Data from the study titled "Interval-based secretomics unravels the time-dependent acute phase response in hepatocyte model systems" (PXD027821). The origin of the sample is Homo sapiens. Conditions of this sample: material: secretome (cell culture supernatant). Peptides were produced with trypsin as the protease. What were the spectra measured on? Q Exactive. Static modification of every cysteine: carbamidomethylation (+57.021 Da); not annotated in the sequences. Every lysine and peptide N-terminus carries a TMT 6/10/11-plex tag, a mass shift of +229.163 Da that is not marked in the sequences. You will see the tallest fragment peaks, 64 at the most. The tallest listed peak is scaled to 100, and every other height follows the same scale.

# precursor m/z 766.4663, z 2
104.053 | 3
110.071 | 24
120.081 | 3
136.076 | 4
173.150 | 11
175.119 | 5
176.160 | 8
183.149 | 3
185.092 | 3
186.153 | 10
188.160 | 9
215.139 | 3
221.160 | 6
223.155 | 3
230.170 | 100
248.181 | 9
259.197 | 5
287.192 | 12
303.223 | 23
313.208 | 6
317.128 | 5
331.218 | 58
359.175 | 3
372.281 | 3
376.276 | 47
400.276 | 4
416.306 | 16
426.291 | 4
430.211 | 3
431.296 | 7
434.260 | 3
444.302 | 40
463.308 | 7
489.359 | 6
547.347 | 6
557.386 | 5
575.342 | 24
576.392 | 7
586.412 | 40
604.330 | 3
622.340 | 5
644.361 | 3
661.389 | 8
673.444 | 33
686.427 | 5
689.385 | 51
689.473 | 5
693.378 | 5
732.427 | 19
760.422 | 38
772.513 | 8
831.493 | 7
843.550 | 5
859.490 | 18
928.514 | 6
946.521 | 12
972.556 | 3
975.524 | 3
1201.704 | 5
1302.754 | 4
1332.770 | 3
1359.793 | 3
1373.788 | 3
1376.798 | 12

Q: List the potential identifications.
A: TLMNAVSPLK (prob. 0.99)

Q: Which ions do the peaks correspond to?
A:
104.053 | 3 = Imm-M
110.071 | 24 = none
120.081 | 3 = none
136.076 | 4 = none
173.150 | 11 = none
175.119 | 5 = none
176.160 | 8 = none
183.149 | 3 = none
185.092 | 3 = internal-SP
186.153 | 10 = none
188.160 | 9 = none
215.139 | 3 = none
221.160 | 6 = none
223.155 | 3 = none
230.170 | 100 = whole tag
248.181 | 9 = none
259.197 | 5 = none
287.192 | 12 = none
303.223 | 23 = a1
313.208 | 6 = none
317.128 | 5 = internal-MNA
331.218 | 58 = b1
359.175 | 3 = internal-LMN
372.281 | 3 = none
376.276 | 47 = y1
400.276 | 4 = none
416.306 | 16 = a2
426.291 | 4 = b2-H2O
430.211 | 3 = internal-LMNA
431.296 | 7 = none
434.260 | 3 = none
444.302 | 40 = b2
463.308 | 7 = none
489.359 | 6 = y2
547.347 | 6 = a3
557.386 | 5 = none
575.342 | 24 = b3
576.392 | 7 = none
586.412 | 40 = y3
604.330 | 3 = none
622.340 | 5 = none
644.361 | 3 = none
661.389 | 8 = a4
673.444 | 33 = y4
686.427 | 5 = none
689.385 | 51 = b4
689.473 | 5 = none
693.378 | 5 = none
732.427 | 19 = a5
760.422 | 38 = b5
772.513 | 8 = y5
831.493 | 7 = a6
843.550 | 5 = y6
859.490 | 18 = b6
928.514 | 6 = b7-H2O
946.521 | 12 = b7
972.556 | 3 = none
975.524 | 3 = none
1201.704 | 5 = none
1302.754 | 4 = none
1332.770 | 3 = none
1359.793 | 3 = none
1373.788 | 3 = none
1376.798 | 12 = none

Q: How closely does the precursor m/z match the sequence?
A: By calculation the m/z is 766.4677, which means an error of -1.9 ppm.

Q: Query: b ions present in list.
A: b1, b2, b3, b4, b5, b6 and b7.